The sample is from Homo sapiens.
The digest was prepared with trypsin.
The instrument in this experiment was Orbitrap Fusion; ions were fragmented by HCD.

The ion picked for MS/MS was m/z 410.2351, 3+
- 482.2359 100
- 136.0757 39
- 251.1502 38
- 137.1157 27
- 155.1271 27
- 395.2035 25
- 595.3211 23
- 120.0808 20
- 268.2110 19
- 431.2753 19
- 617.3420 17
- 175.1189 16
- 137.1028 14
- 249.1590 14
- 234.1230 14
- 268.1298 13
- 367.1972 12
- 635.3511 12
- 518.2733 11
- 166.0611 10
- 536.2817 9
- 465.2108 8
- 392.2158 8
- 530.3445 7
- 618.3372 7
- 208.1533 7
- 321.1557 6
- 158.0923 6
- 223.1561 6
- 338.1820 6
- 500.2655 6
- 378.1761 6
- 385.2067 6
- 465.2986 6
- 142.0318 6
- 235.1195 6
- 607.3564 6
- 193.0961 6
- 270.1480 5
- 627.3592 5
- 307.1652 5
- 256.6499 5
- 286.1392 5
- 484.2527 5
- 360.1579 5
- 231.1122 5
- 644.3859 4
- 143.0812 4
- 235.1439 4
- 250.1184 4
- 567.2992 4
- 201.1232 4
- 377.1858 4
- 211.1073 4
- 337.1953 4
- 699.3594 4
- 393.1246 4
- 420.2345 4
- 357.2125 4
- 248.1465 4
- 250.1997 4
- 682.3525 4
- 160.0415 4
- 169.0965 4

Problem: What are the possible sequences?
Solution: AK[Label:13C(6)15N(2)]EFTNVYIK[Label:13C(6)15N(2)], confident

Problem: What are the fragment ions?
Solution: 120.0808 = immonium F, 136.0757 = immonium Y, 137.1157 = y1-H2O, 155.1271 = y1, 208.1533 = b2, 234.1230 = b4-NH3++, 250.1997 = y2-H2O, 268.2110 = y2, 337.1953 = b3, 431.2753 = y3, 530.3445 = y4, 567.2992 = b5-H2O, 627.3592 = y5-NH3, 644.3859 = y5, 699.3594 = b6